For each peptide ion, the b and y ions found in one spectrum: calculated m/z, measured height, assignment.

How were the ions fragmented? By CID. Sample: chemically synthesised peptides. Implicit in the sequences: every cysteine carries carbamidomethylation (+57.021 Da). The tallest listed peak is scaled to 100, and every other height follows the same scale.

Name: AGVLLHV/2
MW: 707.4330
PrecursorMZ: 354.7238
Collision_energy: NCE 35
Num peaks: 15
118.086 13 y1
129.066 19 b2
228.134 40 b3
241.160 5 y4²⁺
255.145 17 y2
290.694 53 y5²⁺
296.184 9 b6²⁺
319.205 5 y6²⁺
341.218 32 b4
368.229 45 y3
454.302 12 b5
481.313 100 y4
580.382 31 y5
591.361 15 b6
637.403 12 y6

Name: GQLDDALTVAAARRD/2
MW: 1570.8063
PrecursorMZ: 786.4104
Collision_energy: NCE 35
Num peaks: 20
290.146 1 y2
430.241 2 y8²⁺
486.783 3 y9²⁺
522.301 100 y10²⁺
529.225 2 b5
579.815 80 y11²⁺
588.321 1 y5
600.262 2 b6
637.328 6 y12²⁺
641.841 16 b13²⁺
659.358 2 y6
693.870 4 y13²⁺
713.346 2 b7
719.892 23 b14²⁺
757.900 2 y14²⁺
758.427 5 y7
859.474 2 y8
913.463 1 b9
1043.596 1 y10
1282.675 2 b13

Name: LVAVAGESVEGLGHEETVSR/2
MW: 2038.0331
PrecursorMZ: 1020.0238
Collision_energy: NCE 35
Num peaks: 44
361.219 4 y3
383.265 8 b4
454.302 5 b5
462.267 5 y4
511.324 3 b6
542.773 2 y10²⁺
591.310 11 y5
607.294 2 y11²⁺
640.366 8 b7
656.828 2 y12²⁺
700.344 3 y13²⁺
720.352 17 y6
724.873 8 b15²⁺
727.398 5 b8
789.394 3 b16²⁺
793.376 22 y15²⁺
826.467 7 b9
828.895 29 y16²⁺
839.918 4 b17²⁺
857.411 21 y7
878.429 17 y17²⁺
889.452 7 b18²⁺
914.433 100 y8
932.968 2 b19²⁺
955.509 13 b10
963.482 4 y19²⁺
1012.531 16 b11
1027.517 9 y9
1084.538 58 y10
1125.615 3 b12
1182.636 7 b13
1213.581 53 y11
1312.649 18 y12
1319.695 11 b14
1399.681 36 y13
1448.738 16 b15
1528.724 8 y14
1577.781 15 b16
1585.745 31 y15
1656.782 16 y16
1678.828 1 b17
1755.851 3 y17
1777.897 3 b18
1826.888 2 y18

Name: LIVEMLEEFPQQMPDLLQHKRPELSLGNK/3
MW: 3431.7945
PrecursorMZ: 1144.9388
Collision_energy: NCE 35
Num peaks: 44
455.286 2 b4
518.293 2 y5
586.327 5 b5
631.377 3 y6
639.867 4 y11²⁺
699.411 5 b6
703.897 2 y12²⁺
760.420 3 y7
816.981 26 y14²⁺
828.454 8 b7
857.473 6 y8
874.494 4 y15²⁺
923.021 33 y16²⁺
957.496 12 b8
988.541 12 y17²⁺
1013.574 7 y9
1052.570 11 y18²⁺
1104.565 17 b9
1116.599 14 y19²⁺
1165.126 100 y20²⁺
1210.621 2 b20²⁺
1238.660 67 y21²⁺
1278.728 3 y11
1288.672 6 b21²⁺
1303.181 41 y22²⁺
1329.676 2 b11
1337.198 2 b22²⁺
1367.703 47 y23²⁺
1401.719 5 b23²⁺
1406.786 4 y12
1424.245 38 y24²⁺
1457.734 4 b12
1489.765 16 y25²⁺
1501.778 1 b25²⁺
1519.870 1 y13
1554.286 15 y26²⁺
1558.320 2 b26²⁺
1586.830 4 b27²⁺
1588.775 4 b13
1603.820 16 y27²⁺
1632.954 7 y14
1747.981 1 y15
1800.855 2 b15
1845.034 2 y16

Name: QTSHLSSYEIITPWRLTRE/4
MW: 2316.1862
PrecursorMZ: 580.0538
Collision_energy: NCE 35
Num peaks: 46
227.606 2 b4²⁺
284.148 3 b5²⁺
319.847 3 y7³⁺
327.664 4 b6²⁺
337.701 2 y5²⁺
353.530 4 y8³⁺
371.180 3 b7²⁺
391.224 2 y9³⁺
405.209 4 y3
428.919 9 y10³⁺
430.741 4 y6²⁺
452.712 6 b8²⁺
454.204 2 b4
471.933 3 y11³⁺
479.267 33 y7²⁺
517.233 36 b9²⁺
518.293 10 y4
526.288 11 y12³⁺
529.791 72 y8²⁺
555.298 6 y13³⁺
567.289 22 b5
573.775 5 b10²⁺
586.333 42 y9²⁺
600.641 3 b15³⁺
622.004 9 y15³⁺
630.317 7 b11²⁺
638.335 3 b16³⁺
642.875 100 y10²⁺
654.321 6 b6
667.690 3 y16³⁺
672.018 6 b17³⁺
674.394 2 y5
680.841 4 b12²⁺
696.701 14 y17³⁺
707.396 86 y11²⁺
724.052 55 b18³⁺
729.367 6 b13²⁺
730.383 11 y18³⁺
741.353 18 b7
788.928 18 y12²⁺
832.444 24 y13²⁺
875.960 21 y14²⁺
904.416 3 b8
932.502 1 y15²⁺
1033.458 9 b9
1146.543 2 b10

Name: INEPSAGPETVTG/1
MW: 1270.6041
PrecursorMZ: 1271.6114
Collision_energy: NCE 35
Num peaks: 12
603.298 8 y6
660.320 14 y7
669.320 4 b7
731.357 7 y8
818.389 3 y9
895.416 6 b9
915.442 100 y10
996.463 11 b10
1044.484 21 y11
1095.532 85 b11
1158.527 2 y12
1196.579 27 b12

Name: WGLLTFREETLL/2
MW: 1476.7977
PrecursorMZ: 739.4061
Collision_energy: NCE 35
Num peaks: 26
244.108 8 b2
245.186 6 y2
346.234 3 y3
357.192 16 b3
470.276 8 b4
475.276 1 y4
502.272 1 b8²⁺
561.314 2 y9²⁺
566.793 9 b9²⁺
571.324 9 b5
604.319 3 y5
617.856 59 y10²⁺
646.366 2 y11²⁺
673.859 100 b11²⁺
718.392 3 b6
760.420 11 y6
874.493 9 b7
907.488 28 y7
1003.536 8 b8
1008.536 47 y8
1121.620 21 y9
1132.579 23 b9
1233.626 30 b10
1234.704 21 y10
1291.726 2 y11
1346.710 4 b11

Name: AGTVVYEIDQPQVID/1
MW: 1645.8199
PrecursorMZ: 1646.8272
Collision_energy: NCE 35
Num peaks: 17
571.309 6 y5
591.314 2 b6
699.367 6 y6
720.356 7 b7
833.440 21 b8
927.478 5 y8
948.467 12 b9
1056.521 4 y9
1076.526 84 b10
1173.579 4 b11
1219.584 8 y10
1301.637 10 b12
1318.652 3 y11
1400.706 76 b13
1417.721 1 y12
1513.790 100 b14
1575.790 1 y14